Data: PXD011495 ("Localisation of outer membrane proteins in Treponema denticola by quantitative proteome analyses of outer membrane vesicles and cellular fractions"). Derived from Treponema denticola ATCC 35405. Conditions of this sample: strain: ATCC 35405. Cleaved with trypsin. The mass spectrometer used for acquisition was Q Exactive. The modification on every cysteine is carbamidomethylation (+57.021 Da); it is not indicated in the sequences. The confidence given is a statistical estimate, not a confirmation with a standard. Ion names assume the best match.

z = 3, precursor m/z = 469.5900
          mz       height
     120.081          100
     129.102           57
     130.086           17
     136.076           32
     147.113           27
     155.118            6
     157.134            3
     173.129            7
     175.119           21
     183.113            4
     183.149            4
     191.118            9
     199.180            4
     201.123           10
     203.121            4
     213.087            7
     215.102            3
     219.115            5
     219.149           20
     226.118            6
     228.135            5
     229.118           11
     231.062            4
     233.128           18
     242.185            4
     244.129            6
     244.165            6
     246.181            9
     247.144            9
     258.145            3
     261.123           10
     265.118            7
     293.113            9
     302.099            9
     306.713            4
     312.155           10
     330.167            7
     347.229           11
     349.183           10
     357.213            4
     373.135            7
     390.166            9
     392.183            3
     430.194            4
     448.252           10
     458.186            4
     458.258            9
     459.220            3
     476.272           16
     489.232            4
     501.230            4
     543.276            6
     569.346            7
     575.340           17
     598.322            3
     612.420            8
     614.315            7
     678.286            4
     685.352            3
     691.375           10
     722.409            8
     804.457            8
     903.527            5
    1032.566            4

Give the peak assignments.
y1+ +K = 147.113; y2+ +V = 246.181; y3+ +T = 347.229; y4+ +E = 476.272; y5+ +V = 575.340; y6+ +F = 722.409; b2+ +LK = 242.185; b3+ +D = 357.213; b5+ +DA = 543.276; b6+ +A = 614.315; b7+ +A = 685.352; y1-H2O+ = 129.102; y1-NH3+ = 130.086; y4-H2O+ = 458.258; internal-DDA = 302.099; internal-VET-H2O = 312.155; internal-VET = 330.167; internal-DDAA = 373.135; internal-KDDA = 430.194; imm F = 120.081

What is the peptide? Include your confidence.
LKDDAAAFVETVK
Confidence: firm

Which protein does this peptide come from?
DUF1490 domain-containing protein (TDE_0472, Q73QH1), residues 40 to 52.

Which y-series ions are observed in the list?
y1, y2, y3, y4, y5 and y6.

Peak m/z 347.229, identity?
mz=347.229; ion=y3+; description=the last 3 residues (TVK), charge 1+

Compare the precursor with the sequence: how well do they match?
Against the calculated m/z of 469.5890, the error is +2.0 ppm.